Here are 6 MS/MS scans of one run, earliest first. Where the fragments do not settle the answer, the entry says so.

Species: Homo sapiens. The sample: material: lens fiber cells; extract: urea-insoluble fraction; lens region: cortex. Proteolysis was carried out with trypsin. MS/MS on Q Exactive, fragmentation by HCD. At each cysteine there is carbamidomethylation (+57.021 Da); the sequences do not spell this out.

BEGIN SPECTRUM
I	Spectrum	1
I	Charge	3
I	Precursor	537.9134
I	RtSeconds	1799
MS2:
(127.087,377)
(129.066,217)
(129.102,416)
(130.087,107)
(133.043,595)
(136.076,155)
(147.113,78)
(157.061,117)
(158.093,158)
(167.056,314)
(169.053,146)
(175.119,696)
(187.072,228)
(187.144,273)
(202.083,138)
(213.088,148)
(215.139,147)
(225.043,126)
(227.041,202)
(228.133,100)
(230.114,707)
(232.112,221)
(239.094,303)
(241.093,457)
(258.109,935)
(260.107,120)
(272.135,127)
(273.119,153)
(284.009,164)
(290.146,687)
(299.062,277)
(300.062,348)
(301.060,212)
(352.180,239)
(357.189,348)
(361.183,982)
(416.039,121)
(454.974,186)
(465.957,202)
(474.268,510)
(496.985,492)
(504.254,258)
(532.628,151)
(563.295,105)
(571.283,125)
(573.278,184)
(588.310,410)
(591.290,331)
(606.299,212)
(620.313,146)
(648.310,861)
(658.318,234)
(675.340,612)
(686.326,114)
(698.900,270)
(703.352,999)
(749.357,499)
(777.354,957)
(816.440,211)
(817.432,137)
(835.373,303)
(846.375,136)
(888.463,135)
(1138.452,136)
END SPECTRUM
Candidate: RAEFSGECSNLADR
How sure: very high, 99%
Calculated monoisotopic mass: 1610.7107 Da
Peak identities:
y3	361.18
b7	777.35
b6	648.31
y1	175.12
y2	290.15
y6	675.34
imm. C(cam)	133.04
y4	474.27
a7	749.36
y5	588.31
b3	357.19
b5	591.29
y7	835.37
b4	504.25
y6-17	658.32
int GE	187.07
b5-18	573.28
y1-17	158.09
y2-17	273.12
a6	620.31
int SN	202.08
b10	1138.45
y2-18	272.14
y5-17	571.28
a5	563.30
int NL	228.13

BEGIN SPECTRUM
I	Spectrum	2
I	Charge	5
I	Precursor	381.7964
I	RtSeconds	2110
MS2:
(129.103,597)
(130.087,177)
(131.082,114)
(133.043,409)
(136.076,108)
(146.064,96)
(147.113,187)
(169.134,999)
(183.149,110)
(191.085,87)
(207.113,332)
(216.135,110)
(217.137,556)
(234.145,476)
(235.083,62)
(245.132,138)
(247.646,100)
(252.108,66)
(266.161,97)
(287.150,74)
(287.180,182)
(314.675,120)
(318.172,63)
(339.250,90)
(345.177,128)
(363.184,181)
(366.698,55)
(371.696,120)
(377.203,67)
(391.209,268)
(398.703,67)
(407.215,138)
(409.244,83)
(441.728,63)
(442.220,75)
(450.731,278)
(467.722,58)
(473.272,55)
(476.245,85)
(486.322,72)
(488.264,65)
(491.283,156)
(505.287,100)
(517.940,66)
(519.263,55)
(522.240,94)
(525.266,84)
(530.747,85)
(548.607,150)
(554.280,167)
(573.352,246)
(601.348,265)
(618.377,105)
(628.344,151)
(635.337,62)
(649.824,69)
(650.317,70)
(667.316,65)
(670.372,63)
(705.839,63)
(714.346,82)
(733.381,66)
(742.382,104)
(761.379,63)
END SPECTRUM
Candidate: LMSFRPICSANHKESK
How sure: very high, 99%
Calculated monoisotopic mass: 1903.9397 Da
Peak identities:
y1-18	129.10
a2	217.14
y2	234.15
imm. C(cam)	133.04
y8^2+	450.73
int SFR	391.21
y1	147.11
y3	363.18
y1-17	130.09
y14^3+	554.28
y4	491.28
y5	628.34
b2	245.13
y7^2+	407.22
y3-18	345.18
y6^2+	371.70
y5^2+	314.68
y2-18	216.14
y6	742.38
int HK	266.16
y12^3+	476.25
y9^2+	530.75
y13^3+	525.27
y8-17^2+	442.22
y7-17^2+	398.70
int NH	252.11
int SFRP	488.26
b5^2+	318.17
y8-18^2+	441.73
b5	635.34
b6^2+	366.70
y4-18	473.27

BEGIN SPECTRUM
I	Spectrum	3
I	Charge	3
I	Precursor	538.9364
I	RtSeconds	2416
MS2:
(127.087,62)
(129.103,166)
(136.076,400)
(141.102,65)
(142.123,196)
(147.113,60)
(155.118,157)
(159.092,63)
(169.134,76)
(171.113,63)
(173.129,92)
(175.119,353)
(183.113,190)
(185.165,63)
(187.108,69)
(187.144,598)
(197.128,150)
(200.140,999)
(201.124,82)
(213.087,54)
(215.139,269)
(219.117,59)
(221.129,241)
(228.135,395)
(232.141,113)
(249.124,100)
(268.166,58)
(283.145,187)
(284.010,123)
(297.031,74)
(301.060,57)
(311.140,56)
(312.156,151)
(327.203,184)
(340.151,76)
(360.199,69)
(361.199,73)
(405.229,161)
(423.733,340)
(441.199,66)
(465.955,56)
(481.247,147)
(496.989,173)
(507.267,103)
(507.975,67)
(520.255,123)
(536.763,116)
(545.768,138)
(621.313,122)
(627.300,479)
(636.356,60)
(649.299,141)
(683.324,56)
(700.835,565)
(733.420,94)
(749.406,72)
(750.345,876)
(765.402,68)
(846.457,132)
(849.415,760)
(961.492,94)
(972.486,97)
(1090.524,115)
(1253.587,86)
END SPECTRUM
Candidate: no peptide assigned

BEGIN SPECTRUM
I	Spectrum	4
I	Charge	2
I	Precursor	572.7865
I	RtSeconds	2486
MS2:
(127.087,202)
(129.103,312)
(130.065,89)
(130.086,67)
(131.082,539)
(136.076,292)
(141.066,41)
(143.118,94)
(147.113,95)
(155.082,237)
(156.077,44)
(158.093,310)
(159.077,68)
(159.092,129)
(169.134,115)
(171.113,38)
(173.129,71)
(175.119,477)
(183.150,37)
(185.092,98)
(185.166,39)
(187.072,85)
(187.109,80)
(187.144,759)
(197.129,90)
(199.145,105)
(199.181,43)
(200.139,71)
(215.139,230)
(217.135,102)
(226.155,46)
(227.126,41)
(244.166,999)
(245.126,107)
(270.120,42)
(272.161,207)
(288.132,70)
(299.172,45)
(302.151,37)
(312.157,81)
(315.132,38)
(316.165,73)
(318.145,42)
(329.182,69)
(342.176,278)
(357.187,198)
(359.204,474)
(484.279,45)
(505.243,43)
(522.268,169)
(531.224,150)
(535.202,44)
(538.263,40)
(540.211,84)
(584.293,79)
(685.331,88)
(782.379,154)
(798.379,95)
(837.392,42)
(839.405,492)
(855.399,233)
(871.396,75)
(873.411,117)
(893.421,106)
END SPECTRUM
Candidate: unassigned

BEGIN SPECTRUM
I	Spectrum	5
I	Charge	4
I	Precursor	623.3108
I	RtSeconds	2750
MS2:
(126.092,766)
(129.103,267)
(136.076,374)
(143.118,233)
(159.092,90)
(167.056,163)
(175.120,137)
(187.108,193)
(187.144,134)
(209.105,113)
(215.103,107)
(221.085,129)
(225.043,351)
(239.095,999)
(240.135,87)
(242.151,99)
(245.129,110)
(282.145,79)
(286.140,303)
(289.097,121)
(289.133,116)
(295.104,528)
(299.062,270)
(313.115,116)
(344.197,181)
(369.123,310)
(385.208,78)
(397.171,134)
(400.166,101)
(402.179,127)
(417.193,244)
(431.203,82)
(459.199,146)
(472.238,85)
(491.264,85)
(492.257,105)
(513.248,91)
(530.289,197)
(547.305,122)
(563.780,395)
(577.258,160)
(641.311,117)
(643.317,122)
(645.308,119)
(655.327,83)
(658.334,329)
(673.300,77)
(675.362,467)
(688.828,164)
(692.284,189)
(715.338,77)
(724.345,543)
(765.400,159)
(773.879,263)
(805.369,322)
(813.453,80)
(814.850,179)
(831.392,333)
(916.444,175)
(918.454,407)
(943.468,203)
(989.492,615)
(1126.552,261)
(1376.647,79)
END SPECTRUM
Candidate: WNSTLQTLVASYEAYEDLMKK
How sure: high, 90%
Calculated monoisotopic mass: 2489.2148 Da
Peak identities:
y12^2+	724.35
y9^2+	563.78
imm. Y	136.08
y1-18	129.10
y13^2+	773.88
y9	1126.55
y11^2+	688.83
y10^2+	645.31
imm. W	159.09
y11	1376.65
y12-18^2+	715.34

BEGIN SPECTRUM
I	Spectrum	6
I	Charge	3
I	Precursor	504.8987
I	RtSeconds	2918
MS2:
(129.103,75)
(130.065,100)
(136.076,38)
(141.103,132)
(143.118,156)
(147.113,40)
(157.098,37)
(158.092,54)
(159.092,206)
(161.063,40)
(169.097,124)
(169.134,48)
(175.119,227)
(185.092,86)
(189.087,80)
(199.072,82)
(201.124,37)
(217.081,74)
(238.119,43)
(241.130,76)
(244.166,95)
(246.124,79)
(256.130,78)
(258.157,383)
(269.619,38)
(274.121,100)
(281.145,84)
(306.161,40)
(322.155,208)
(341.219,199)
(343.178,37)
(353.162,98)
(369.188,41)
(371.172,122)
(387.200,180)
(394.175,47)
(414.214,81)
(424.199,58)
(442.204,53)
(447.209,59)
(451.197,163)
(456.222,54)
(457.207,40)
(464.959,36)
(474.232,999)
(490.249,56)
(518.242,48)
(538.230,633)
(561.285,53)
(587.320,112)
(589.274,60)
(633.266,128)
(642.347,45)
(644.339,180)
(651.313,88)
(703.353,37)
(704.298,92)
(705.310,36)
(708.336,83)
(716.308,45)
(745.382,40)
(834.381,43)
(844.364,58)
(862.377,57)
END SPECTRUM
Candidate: APSWFDTGLSEM(+15.99)R
How sure: very high, 99%
Calculated monoisotopic mass: 1511.6715 Da
Peak identities:
y4-64	474.23
y4	538.23
y2-64	258.16
y1	175.12
y2	322.16
imm. W	159.09
y6-64	644.34
y3-64	387.20
y3	451.20
a2	141.10
int PSWFD	633.27
b2	169.10
int PSW	371.17
int PSW-18	353.16
b6	704.30
y5	651.31
y6	708.34
b3	256.13
b5	589.27
b8-18	844.36
b4-18	424.20
b8	862.38
y1-17	158.09
a5	561.29
int PSWF	518.24
b3-18	238.12
a8	834.38
y7-64	745.38
y4^2+	269.62